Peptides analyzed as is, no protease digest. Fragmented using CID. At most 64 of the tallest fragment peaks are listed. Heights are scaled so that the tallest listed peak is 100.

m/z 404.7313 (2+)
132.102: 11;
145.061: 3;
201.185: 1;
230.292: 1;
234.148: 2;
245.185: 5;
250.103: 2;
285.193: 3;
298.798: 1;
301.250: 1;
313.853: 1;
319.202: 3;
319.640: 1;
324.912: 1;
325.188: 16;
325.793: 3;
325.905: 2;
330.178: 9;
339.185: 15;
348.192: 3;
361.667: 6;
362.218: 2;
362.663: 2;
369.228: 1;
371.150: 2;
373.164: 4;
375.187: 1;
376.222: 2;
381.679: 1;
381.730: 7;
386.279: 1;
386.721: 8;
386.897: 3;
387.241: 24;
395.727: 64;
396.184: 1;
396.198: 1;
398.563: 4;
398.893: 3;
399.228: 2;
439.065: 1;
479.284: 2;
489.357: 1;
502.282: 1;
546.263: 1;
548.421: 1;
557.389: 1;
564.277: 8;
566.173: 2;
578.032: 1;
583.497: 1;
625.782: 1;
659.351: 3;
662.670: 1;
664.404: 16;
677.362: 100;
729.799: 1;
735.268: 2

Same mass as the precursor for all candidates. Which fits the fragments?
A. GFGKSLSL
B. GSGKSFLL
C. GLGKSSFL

Best fit: B

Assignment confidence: 90%
Annotation:
y1: 132.10
b2: 145.06
y2: 245.19
b4: 330.18
b7^2: 339.19
SFL internal: 348.19
y7^2: 376.22
parent-H2O^2: 395.73
y4: 479.28
b6-H2O: 546.26
b6: 564.28
b7-H2O: 659.35
y6: 664.40
b7: 677.36